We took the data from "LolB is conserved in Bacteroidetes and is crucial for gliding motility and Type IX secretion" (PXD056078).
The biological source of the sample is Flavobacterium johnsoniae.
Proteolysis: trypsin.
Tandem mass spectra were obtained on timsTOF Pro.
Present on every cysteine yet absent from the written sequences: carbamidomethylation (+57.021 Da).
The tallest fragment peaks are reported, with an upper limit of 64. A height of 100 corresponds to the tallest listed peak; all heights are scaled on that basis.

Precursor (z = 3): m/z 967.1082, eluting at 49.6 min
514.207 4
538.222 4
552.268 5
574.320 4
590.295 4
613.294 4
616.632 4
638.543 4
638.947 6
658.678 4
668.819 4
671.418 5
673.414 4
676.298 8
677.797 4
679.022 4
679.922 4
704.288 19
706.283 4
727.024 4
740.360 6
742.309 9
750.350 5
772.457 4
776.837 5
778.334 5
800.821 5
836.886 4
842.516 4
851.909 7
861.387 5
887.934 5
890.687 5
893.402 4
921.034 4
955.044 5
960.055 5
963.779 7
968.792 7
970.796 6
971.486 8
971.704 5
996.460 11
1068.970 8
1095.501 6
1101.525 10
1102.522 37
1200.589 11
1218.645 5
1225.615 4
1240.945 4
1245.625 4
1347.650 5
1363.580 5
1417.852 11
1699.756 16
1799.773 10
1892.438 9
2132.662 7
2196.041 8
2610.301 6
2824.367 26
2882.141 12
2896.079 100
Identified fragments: 740.360 = y(6), 1101.525 = y(9), 1200.589 = y(10), 2196.041 = y(19), 704.288 = b(6), 676.298 = a(6)
Sequences that fit:
- AQMNCVPGM[+15.9949]VTEFAFVPTYTTAEYR: 60%
Measured neutral mass: 2898.303 Da